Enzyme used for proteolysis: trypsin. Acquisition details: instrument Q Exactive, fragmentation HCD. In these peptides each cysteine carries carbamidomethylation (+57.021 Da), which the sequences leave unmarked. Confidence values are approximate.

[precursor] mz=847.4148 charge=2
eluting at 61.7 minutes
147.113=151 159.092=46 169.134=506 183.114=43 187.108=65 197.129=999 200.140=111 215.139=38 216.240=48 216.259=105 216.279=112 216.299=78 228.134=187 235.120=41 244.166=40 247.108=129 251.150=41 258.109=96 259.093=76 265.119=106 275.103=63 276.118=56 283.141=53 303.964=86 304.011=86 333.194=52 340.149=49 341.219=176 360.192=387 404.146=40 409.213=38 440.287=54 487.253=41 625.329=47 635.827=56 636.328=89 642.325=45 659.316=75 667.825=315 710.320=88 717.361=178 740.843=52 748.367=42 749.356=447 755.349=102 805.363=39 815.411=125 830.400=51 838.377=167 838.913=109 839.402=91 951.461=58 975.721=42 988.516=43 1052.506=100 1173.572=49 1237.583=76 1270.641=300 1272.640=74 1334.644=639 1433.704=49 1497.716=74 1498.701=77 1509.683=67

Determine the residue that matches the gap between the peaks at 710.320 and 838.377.
The peaks are 128.057 apart, matching glutamine (Q) with residue mass 128.059.

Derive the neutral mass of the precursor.
1692.815 Da, i.e. (m/z − 1.00728) × 2.

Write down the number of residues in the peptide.
14 amino acid residues.

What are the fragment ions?
y(1) +K (147.113), y(2) +W (333.194), y(5) +TEM[Oxidation] (710.320), y(6) +Q (838.377), y(7) +L (951.461), y(8) +T (1052.506), y(10) +GQ (1237.583), y(11) +P (1334.644), y(11)^2 (667.825), y(12) +Y (1497.716), y(12)^2 (749.356), b(2) +PV (197.129), b(3) +Y (360.192), b(6) +PGQ (642.325), y(8)-CH4SO (988.516), y(11)-CH4SO (1270.641), y(11)-CH4SO^2 (635.827), y(11)-NH3^2 (659.316), y(12)-CH4SO (1433.704), y(12)-CH4SO^2 (717.361), y(12)-NH3^2 (740.843), a(2) (169.134), int. TL (215.139), int. PGQ (283.141), int. PGQTLQ (625.329), immonium W (159.092)

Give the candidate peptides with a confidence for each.
PVYPGQTLQTEM[Oxidation]WK - almost certain

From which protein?
Peroxisomal multifunctional enzyme type 2 (HSD17B4, A0AAA9TEQ9), residues 566 to 579; the same sequence is also encoded elsewhere (other genes: 1).

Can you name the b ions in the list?
b2, b3 and b6.

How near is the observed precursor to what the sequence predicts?
m/z (calc) = 847.4163; error = -1.8 ppm.